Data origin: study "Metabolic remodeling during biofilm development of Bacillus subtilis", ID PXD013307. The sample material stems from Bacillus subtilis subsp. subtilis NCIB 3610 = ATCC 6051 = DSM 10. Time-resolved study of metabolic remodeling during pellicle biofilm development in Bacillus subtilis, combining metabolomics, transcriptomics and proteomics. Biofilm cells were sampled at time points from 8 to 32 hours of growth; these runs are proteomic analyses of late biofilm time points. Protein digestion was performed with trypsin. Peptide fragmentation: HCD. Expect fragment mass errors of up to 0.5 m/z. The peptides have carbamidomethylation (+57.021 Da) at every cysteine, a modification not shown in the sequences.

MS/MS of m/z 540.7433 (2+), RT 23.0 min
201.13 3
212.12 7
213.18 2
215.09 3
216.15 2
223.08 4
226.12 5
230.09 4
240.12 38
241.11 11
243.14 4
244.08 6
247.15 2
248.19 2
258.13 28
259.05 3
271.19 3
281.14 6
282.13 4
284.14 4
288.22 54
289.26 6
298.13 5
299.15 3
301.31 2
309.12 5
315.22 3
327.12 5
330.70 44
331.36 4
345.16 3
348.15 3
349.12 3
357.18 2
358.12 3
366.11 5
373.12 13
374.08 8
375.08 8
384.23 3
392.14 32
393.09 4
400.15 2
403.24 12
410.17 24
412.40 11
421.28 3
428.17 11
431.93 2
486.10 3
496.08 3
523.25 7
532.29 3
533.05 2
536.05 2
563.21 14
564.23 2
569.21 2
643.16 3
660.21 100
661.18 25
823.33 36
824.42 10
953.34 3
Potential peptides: {"EQYPCDIR": 0.99}
PTMs: only the fixed ones
Monoisotopic mass: 1079.4706 Da
Matched intensity: 56%
Source protein: Endospore coat-associated protein YheC (yheC, O07544)
Organism: Bacillus subtilis
Neutral mass: 1079.472 Da
Order not shown by the fragments: E1-Q2, I7-R8
Ion assignments: 230.09 a2; 240.12 b2-H2O; 258.13 b2; 271.19 y2-NH3; 288.22 y2; 330.70 y5 2+; 403.24 y3; 412.40 y6 2+; 421.28 b3; 563.21 y4; 564.23 y4 iso1; 660.21 y5; 823.33 y6; 824.42 y6 iso1